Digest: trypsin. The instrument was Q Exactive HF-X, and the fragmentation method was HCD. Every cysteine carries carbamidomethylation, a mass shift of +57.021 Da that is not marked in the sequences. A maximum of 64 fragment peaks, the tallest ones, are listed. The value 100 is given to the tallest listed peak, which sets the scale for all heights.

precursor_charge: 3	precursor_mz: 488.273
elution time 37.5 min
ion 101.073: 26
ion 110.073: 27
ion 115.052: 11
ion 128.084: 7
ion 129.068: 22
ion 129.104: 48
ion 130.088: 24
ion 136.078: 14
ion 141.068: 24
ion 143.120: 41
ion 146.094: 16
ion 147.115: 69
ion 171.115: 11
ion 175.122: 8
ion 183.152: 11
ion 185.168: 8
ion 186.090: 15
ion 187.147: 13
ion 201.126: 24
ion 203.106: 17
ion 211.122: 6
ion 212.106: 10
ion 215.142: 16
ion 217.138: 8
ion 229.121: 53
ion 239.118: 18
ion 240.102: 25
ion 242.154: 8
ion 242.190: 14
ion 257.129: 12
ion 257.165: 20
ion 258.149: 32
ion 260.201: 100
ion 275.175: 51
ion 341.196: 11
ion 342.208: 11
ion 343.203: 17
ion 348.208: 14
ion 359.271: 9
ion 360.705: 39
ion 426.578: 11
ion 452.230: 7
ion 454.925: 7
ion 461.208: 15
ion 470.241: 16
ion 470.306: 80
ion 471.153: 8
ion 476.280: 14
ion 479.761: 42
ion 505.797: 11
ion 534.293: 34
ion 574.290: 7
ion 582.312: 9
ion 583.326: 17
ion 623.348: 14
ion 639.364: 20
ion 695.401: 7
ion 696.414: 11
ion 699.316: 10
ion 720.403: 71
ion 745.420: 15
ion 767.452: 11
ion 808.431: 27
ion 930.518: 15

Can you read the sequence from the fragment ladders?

The precursor sits at m/z 488.273 with charge 3+, so the neutral mass is 1461.797 Da.

y ladder, starting at 19.018 for water plus a proton, read from the C-terminus:
y1 147.115: +128.097 = K
y3 341.196: +194.081 = maybe G + H; order not shown
y4 470.241: +129.045 = E
y5 583.326: +113.085 = L/I
y6 696.414: +113.088 = L/I
y7 767.452: +71.038 = A
y8 930.518: +163.066 = Y
Whole peptide (MH+) minus the last y ion: 532.29 = residues not identified by this step

Stepping through the b ions from the N-terminus, beginning from a proton (1.007):
b? 115.052: +114.045 = possibly N, or G + G
b? 186.090: +71.038 = A

Given the precursor mass, the b ion at 186.090 and the y ion at 930.518 break bonds that are 347.20 apart: residues not identified by this step

Sequence with mass gaps: <114.045>A<347.20>YALLE<194.081>K. Leu and Ile weigh the same, so both are written L.

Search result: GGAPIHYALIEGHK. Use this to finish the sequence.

Gap 114.045 -> GG (114.043)
Gap 347.20 -> PIH (347.196)
Gap 194.081 -> GH (194.080)
The whole peptide comes to 1461.773 Da, against 1461.797 measured.

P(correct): 99%
Peak identities: [(110.073, "immonium H"), (115.052, "b2"), (129.104, "y1-H2O"), (130.088, "y1-NH3"), (136.078, "immonium Y"), (147.115, "y1"), (186.090, "b3"), (341.196, "y3"), (348.208, "int PIH"), (426.578, "y11 3+"), (452.230, "y4-H2O"), (470.241, "y4"), (534.293, "y9 2+"), (582.312, "int PIHYA"), (583.326, "y5"), (639.364, "y11 2+"), (695.401, "int PIHYAL"), (696.414, "y6"), (767.452, "y7"), (930.518, "y8")]